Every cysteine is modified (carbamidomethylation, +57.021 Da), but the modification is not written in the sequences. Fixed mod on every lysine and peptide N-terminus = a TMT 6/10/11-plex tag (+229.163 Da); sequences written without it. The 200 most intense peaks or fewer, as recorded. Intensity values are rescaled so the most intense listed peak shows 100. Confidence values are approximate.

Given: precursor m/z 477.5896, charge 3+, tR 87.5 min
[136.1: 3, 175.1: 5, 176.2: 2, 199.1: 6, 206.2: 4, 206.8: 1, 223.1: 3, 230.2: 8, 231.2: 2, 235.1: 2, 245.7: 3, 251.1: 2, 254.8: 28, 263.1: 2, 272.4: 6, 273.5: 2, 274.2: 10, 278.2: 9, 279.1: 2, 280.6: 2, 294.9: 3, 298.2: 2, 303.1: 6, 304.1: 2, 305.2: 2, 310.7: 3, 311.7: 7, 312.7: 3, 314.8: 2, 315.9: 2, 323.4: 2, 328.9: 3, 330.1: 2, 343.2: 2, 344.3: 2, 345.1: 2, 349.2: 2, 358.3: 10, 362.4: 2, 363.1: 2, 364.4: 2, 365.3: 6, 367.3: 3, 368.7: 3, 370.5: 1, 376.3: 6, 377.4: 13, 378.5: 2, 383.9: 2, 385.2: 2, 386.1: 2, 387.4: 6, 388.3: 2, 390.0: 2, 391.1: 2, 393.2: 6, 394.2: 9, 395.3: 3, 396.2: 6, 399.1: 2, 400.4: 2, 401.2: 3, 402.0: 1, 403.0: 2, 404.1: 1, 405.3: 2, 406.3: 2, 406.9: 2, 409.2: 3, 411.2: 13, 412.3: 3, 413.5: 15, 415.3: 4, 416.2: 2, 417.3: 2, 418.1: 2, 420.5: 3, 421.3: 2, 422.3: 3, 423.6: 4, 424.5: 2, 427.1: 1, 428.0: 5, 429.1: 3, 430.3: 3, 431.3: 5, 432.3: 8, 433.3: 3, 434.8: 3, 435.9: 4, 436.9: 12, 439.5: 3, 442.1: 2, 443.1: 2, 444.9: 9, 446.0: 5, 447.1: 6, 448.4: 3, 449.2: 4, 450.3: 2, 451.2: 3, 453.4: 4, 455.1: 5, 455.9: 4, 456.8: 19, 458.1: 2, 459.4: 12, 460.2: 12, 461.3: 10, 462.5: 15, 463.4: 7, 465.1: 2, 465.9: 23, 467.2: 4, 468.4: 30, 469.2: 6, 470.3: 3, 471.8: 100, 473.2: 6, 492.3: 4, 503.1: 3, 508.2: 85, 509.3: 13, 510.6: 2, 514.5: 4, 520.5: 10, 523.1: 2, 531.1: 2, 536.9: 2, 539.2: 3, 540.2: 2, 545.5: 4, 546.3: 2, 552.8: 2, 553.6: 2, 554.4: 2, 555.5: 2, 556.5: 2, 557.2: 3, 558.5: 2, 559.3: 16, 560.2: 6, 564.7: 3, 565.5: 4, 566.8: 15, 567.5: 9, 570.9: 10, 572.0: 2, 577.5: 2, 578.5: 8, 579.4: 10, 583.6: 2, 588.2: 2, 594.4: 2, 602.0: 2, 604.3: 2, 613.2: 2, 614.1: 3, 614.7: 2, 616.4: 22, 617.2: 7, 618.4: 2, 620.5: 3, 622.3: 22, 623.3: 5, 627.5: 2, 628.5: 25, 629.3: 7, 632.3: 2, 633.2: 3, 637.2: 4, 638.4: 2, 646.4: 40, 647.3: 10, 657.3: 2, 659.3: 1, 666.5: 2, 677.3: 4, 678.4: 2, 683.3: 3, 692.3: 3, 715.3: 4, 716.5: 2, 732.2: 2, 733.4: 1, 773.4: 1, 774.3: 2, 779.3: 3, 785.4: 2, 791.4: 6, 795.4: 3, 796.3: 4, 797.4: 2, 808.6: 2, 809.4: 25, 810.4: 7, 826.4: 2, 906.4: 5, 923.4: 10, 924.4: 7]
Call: LSESYNPHVR (0.99)
Modifications: only the fixed ones | Elemental formula: C60[13C]4H100N17[15N]O19 | Bond coverage: 8 of 9 | Protein match: 26S proteasome non-ATPase regulatory subunit 1 (Psmd1, O88761) | Protein's organism: Rattus norvegicus | Neutral mass: 1429.747 Da
Ion assignments:
- 175.1: y1 +R
- 274.2: y2 +V
- 411.2: y3 +H
- 508.2: y4 +P
- 254.8: y4++
- 622.3: y5 +N
- 436.9: y7++ +SY
- 430.3: b2 +LS
- 559.3: b3 +E
- 646.4: b4 +S
- 809.4: b5 +Y
- 923.4: b6 +N
- 462.5: b6++
- 579.4: b8++ +PH
- 394.2: y3-NH3
- 471.8: parent-H2O+++
- 136.1: Imm-Y
- 395.3: y3-NH3 isotope
- 509.3: y4 isotope
- 560.2: b3 isotope
- 623.3: y5 isotope
- 647.3: b4 isotope
- 810.4: b5 isotope

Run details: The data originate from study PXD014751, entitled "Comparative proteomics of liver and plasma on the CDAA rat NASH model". The sample analysed here came from Rattus norvegicus. Recorded for this sample: strain: Han Wistar (RjHan:WI); time: 12 weeks on diet; diet: CDAA and CSAA animals mixed in one TMT plex. Cleavage enzyme: trypsin. MS/MS on Orbitrap Fusion Lumos, fragmentation by CID. Low-resolution MS/MS; allow 0.5 m/z on fragment masses.